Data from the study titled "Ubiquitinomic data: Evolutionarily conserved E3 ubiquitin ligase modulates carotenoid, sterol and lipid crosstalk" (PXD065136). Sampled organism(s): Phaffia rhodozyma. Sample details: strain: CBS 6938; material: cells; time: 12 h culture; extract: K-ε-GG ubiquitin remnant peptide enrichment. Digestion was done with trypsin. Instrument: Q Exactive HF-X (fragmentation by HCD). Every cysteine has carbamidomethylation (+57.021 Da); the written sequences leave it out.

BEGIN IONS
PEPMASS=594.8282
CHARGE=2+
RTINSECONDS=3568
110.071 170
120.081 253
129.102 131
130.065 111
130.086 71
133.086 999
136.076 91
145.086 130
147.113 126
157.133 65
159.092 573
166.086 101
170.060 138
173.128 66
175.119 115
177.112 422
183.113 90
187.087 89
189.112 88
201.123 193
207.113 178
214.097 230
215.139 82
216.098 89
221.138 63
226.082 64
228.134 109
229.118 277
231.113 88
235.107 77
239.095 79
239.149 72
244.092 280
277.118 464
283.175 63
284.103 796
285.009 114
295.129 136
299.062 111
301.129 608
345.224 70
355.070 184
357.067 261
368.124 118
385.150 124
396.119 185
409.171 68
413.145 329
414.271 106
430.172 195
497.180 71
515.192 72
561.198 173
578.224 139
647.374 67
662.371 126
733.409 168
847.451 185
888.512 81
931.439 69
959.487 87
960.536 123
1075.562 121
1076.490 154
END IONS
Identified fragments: {"y1 +K": 147.113, "y6": 662.371, "y7 +A": 733.409, "y8 +N": 847.451, "y9 +L": 960.536, "y10 +D": 1075.562, "b2 +ID": 229.118, "y1-H2O": 129.102, "y1-NH3": 130.086, "a2": 201.123}
Putative IDs:
  IDLNASSEIVK, fairly high
Mods: none; Formula: C51H89N13O19; Mass error: +1.7 ppm; Matched intensity: 13%; Bonds covered: 6 of 10; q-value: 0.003; Observed mass: 1187.642 Da; Termini: one end was not made by the enzyme; Residues whose order the peaks leave open: S6-V10